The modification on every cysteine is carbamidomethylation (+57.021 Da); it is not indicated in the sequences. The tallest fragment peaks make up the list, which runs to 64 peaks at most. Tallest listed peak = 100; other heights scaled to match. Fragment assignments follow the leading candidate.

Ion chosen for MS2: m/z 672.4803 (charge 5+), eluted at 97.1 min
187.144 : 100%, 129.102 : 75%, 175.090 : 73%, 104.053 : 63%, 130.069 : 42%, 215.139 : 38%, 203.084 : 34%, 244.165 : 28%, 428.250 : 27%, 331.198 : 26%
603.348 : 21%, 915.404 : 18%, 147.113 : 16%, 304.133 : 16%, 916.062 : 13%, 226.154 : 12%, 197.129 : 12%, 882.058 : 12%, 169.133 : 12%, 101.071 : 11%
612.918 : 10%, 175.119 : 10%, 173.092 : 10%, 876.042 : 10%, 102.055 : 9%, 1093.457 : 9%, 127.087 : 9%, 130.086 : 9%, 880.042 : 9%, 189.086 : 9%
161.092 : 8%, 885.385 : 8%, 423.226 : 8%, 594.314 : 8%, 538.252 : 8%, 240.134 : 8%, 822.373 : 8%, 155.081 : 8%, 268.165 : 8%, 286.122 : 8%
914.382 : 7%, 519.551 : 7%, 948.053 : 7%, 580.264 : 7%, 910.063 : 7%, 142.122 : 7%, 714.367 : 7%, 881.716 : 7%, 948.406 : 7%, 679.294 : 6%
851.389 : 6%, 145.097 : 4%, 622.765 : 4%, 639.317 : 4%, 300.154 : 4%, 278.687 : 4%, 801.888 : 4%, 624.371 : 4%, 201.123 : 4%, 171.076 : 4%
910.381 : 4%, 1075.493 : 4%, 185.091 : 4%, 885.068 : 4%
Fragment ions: 147.113 = y1 +K | 244.165 = y2 +P | 331.198 = y3 +S | 603.348 = y6 +GSK | 423.226 = y8++ +NQ | 1075.493 = y10 +DD | 538.252 = y10++ | 203.084 = b2 +MA | 304.133 = b3 +T | 129.102 = y1-H2O | 130.086 = y1-NH3 | 226.154 = y2-H2O | 286.122 = b3-H2O | 175.090 = a2 | 101.071 = imm(Q) | 102.055 = imm(E) | 104.053 = imm(M)
Best candidate: MATLTS(ph)GGEKPNKDLES(ph)CSDDDNQGSKSPK at M+2, unlikely; MATLT(ph)SGGEKPNKDLES(ph)CSDDDNQGSKSPK at M+2, unlikely; MATLTS(ph)GGEKPNKDLESCS(ph)DDDNQGSKSPK at M+2, unlikely; MATLT(ph)SGGEKPNKDLESCS(ph)DDDNQGSKSPK at M+2, unlikely
Precursor neutral mass: 3357.365 Da (M+2 peak)

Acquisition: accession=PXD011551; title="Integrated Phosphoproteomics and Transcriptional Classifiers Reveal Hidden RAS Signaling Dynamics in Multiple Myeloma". The sample is from Homo sapiens. Sample conditions: health: multiple myeloma; strain: AMO-1; extract: phosphopeptide enrichment (Fe3+-IMAC). The proteins underwent trypsin digestion. How were the spectra acquired? On Q Exactive Plus, using HCD.